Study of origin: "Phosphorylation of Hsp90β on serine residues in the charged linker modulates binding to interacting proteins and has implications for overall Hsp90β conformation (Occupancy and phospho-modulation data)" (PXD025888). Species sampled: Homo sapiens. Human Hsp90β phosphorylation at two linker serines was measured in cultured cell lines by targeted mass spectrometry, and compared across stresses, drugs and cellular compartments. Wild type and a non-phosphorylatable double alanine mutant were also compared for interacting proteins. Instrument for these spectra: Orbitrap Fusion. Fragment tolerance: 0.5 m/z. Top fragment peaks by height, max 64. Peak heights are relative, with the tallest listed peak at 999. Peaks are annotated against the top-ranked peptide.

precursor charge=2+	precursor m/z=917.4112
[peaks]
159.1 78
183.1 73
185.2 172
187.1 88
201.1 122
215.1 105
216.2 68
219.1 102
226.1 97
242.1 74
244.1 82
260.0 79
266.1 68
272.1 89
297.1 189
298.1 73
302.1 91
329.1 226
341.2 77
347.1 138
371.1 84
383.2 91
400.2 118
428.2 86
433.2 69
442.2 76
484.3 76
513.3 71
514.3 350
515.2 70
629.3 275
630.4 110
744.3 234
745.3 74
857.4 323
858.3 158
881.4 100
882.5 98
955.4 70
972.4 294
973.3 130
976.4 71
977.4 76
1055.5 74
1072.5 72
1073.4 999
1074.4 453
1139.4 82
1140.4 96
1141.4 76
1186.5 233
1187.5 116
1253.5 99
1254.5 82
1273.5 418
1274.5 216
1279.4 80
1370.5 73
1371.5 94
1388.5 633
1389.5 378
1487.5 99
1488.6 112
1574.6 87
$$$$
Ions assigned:
| m/z | ion |
|---|---|
| 185.2 | y1 |
| 242.1 | b3-H2O |
| 260.0 | b3 |
| 272.1 | y2 |
| 329.1 | b4-H2O |
| 347.1 | b4 |
| 383.2 | y3-NH3 |
| 400.2 | y3 |
| 428.2 | b5-H2O |
| 514.3 | y4 |
| 515.2 | y4 M+1 |
| 629.3 | y5 |
| 630.4 | y5 M+1 |
| 744.3 | y6 |
| 745.3 | y6 M+1 |
| 857.4 | y7 |
| 858.3 | y7 M+1 |
| 955.4 | y8-NH3 |
| 972.4 | y8 |
| 973.3 | y8 M+1 |
| 977.4 | b10 |
| 1055.5 | y9-H2O |
| 1072.5 | b11-H2O |
| 1073.4 | y9 |
| 1074.4 | y9 M+1 |
| 1186.5 | y10 |
| 1273.5 | y11 |
| 1274.5 | y11 M+1 |
| 1370.5 | y12-H2O |
| 1371.5 | y12-NH3 |
| 1388.5 | y12 |
| 1389.5 | y12 M+1 |
| 1487.5 | y13 |
| 1488.6 | y13 M+1 |
| 1574.6 | y14 |
Rank 1: GAMSVDSITDLDDNQSR(+10.01)
Chance of being right: 99%
Calculated mass: 1832.8086 Da
Precursor mass error: -0.4 ppm
Explained intensity: 74%
Bond coverage: 14 of 16
Protein match: Rho GTPase-activating protein 6 (ARHGAP6, O43182)
Protein positions: 360-376
Organism: Homo sapiens
Precursor neutral mass: 1832.808 Da